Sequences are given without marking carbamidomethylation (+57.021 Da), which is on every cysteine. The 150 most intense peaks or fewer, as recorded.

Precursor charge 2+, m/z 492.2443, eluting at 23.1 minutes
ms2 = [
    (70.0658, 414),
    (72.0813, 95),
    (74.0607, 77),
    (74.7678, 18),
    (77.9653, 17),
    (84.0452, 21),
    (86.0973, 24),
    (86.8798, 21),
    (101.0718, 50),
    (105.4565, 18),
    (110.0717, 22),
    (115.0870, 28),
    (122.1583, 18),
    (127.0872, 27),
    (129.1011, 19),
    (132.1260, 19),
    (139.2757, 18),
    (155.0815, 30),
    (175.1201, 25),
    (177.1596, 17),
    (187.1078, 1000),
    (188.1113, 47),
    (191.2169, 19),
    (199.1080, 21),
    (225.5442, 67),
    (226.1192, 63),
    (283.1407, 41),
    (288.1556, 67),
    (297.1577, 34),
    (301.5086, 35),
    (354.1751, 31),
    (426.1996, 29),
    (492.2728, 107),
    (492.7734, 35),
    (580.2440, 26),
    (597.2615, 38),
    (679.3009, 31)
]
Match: GPQAENVTPA
Reliability: 99%
Calculated mass: 982.4720 Da; Share of listed intensity explained: 79%; Stretches of unproven order: G1-P2, E5-N6, P9-A10
Fragment matches: 187.1078 (y2), 70.0658 (Imm-P), 72.0813 (Imm-V), 74.0607 (Imm-T), 288.1556 (y3), 226.1192 (internal-PQ), 101.0718 (Imm-Q), 188.1113 (y2 isotope), 283.1407 (b3), 597.2615 (b6), 297.1577 (internal-PQA), 354.1751 (b4), 679.3009 (b7-NH3), 155.0815 (b2), 426.1996 (internal-PQAE), 127.0872 (a2), 84.0452 (Imm-E-H2O), 199.1080 (internal-TP)

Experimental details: The sample was obtained from Streptomyces peucetius subsp. caesius. The protein sample was treated with trypsin for digestion. Instrument: Q Exactive HF; fragmentation: HCD.